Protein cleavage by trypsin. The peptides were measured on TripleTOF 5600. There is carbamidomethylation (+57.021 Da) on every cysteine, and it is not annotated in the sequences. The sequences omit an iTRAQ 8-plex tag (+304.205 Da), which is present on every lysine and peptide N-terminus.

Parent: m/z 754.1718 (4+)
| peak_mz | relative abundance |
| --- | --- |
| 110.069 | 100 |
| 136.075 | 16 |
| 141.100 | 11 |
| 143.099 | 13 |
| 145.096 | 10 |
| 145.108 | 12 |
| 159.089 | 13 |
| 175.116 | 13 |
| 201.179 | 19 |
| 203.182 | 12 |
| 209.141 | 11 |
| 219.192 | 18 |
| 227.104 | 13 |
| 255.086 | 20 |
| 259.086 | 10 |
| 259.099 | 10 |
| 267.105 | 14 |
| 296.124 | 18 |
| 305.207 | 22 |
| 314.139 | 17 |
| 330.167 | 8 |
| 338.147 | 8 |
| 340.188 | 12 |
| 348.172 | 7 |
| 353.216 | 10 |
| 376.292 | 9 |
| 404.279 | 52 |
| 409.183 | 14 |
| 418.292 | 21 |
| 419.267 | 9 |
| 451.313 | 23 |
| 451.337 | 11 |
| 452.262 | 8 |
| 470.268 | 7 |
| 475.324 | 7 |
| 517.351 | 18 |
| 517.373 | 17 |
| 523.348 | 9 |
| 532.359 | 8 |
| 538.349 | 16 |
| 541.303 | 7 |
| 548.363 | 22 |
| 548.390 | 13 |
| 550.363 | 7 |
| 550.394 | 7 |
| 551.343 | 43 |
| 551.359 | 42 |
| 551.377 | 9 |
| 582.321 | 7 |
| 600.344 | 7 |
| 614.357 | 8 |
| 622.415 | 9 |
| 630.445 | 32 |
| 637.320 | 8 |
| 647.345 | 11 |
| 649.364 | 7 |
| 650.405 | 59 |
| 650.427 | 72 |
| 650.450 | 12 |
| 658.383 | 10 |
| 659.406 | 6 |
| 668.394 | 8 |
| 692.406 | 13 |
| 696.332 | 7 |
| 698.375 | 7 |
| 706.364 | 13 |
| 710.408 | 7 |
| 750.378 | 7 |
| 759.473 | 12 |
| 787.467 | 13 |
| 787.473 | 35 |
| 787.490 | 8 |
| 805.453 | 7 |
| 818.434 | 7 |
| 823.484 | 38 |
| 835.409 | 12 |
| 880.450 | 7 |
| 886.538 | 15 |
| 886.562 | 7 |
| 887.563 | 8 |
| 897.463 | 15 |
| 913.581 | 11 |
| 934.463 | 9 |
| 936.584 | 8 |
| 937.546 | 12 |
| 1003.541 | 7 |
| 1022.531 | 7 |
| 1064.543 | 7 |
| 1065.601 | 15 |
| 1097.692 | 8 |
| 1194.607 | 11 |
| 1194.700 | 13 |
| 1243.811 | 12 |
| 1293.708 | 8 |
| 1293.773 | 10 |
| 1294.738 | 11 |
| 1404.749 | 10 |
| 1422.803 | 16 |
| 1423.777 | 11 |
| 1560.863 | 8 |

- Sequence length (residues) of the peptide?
  Peptide length = 24 residues.

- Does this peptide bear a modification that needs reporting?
  None to report.

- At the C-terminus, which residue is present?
  That is arginine (R).

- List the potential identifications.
  1. VFVHVPSEIAAHEVEEIGVEHLLR 99%

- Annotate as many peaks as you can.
  y1 = 175.116, y4 = 538.349, y7 = 823.484, y9 = 1065.601, y11 = 1293.708, y19++ = 1064.543, b1 = 404.279, b2 = 551.343, b3 = 650.427, b4 = 787.473, b5 = 886.538, b8++ = 600.344, b10++ = 692.406, y5-H2O = 649.364, y7-H2O = 805.453, y12-H2O = 1404.749, b9-H2O = 1294.738, a1 = 376.292, a2 = 523.348, a3 = 622.415, a4 = 759.473, internal SEI = 330.167, internal AHE = 338.147, internal AAHE = 409.183, Imm-H = 110.069

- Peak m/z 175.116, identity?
  It is y1 at m/z 175.116: the last residue (R), charge 1+.